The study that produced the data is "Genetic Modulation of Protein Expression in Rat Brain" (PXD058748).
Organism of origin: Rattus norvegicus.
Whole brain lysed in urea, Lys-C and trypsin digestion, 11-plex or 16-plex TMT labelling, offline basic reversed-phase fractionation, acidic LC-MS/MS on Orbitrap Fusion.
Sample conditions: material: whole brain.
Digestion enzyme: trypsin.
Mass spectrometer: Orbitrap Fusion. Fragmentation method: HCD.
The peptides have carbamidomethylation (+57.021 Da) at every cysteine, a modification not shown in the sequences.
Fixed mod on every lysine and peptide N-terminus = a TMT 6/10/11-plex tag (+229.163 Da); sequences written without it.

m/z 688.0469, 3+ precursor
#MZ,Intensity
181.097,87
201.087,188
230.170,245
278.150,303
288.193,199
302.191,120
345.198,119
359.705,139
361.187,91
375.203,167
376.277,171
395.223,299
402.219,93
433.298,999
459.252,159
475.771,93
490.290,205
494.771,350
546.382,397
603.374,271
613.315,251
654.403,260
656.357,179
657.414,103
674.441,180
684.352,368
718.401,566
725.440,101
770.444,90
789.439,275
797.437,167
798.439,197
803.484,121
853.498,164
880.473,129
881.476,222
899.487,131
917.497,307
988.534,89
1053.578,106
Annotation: 376.277 y1, 433.298 y2, 546.382 y3, 674.441 y4, 803.484 y5, 490.290 b2, 603.374 b3, 718.401 b4, 789.439 b5, 917.497 b6, 988.534 b7, 657.414 y4-NH3, 654.403 b4-CH4SO, 725.440 b5-CH4SO, 853.498 b6-CH4SO, 899.487 b6-H2O, 1053.578 b8-CH4SO, 201.087 internal AE, 230.170 intact tag
Top candidate: M(+15.99)LIDAQAEAAEQLGK
Certainty: 99%
Modifications: oxidation on M1 | Elemental formula: C83[13C]8H154N20[15N]2O29S | Precursor error: +0.3 ppm | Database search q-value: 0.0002 | Protein: Rap1 GTPase-GDP dissociation stimulator 1 (Rap1gds1, A0A0G2K1D2) | Species: Rattus norvegicus